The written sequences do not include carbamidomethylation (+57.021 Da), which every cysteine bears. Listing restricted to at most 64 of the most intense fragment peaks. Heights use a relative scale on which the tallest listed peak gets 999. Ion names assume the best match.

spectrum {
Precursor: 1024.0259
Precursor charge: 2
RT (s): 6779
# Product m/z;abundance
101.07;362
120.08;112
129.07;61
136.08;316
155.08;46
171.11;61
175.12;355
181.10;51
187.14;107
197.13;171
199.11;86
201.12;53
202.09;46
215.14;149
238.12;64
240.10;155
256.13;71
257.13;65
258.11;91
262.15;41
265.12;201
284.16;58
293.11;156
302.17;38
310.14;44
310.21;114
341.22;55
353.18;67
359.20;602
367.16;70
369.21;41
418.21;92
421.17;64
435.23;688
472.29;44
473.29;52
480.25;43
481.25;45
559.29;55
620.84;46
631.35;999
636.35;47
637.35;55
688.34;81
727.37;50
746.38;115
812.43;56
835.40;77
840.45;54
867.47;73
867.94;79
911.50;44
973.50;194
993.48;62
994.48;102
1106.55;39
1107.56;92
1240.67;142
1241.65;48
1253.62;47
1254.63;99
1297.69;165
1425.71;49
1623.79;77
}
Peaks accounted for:
136.08: immonium Y
155.08: internal GP
171.11: internal GI
175.12: y1
187.14: a2
197.13: b2-H2O
201.12: internal LS
215.14: b2
284.16: internal TLS-H2O
302.17: internal TLS
310.21: b3-H2O
341.22: internal INL
418.21: y3-NH3
435.23: y3
620.84: y11 2+
631.35: y5
746.38: y6
840.45: b9-CH4SO
973.50: y8
1240.67: y11
1297.69: y12
Match: ITLSSTM[Oxidation]GPGINLDPVPYR 90%
Modifications: oxidation on M7 | Molecular formula: C90H147N23O29S | Monoisotopic mass: 2046.0456 Da | Bond coverage: 8 of 18 | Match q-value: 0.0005 | Order taken from the database: I1-T2, L3-M7, P9-I11, N12-L13, P15-V16, P17-Y18

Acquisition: Enzyme: trypsin. MS instrument: Q Exactive | fragmentation: HCD.